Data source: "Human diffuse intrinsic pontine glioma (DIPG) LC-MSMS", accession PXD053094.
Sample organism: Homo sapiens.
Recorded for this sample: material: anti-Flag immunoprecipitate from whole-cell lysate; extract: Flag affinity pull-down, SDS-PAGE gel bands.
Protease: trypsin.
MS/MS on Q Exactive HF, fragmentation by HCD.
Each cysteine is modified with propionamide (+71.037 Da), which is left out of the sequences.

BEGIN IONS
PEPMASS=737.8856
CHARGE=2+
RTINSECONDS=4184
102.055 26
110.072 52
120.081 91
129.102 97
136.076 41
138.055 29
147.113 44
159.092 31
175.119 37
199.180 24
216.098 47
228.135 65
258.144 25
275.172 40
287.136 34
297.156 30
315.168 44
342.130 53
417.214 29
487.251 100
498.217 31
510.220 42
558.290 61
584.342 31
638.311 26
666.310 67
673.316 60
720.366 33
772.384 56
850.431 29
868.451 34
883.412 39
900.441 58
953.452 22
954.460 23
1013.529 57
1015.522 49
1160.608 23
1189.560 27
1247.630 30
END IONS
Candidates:
1. LNSFIQVDAPDQK | 99%
PTMs: none | Calculated monoisotopic mass: 1473.7464 Da | Mass error: +7.0 ppm | Bond coverage: 10 of 12 | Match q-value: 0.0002 | Protein match: Adenomatous polyposis coli protein (APC, P25054) | Neutral mass: 1473.757 Da
Explained peaks: 147.113 y1 | 275.172 y2 | 487.251 y4 | 558.290 y5 | 673.316 y6 | 772.384 y7 | 900.441 y8 | 1013.529 y9 | 1160.608 y10 | 1247.630 y11 | 228.135 b2 | 315.168 b3 | 129.102 y1-H2O | 258.144 y2-NH3 | 883.412 y8-NH3 | 297.156 b3-H2O | 120.081 immonium F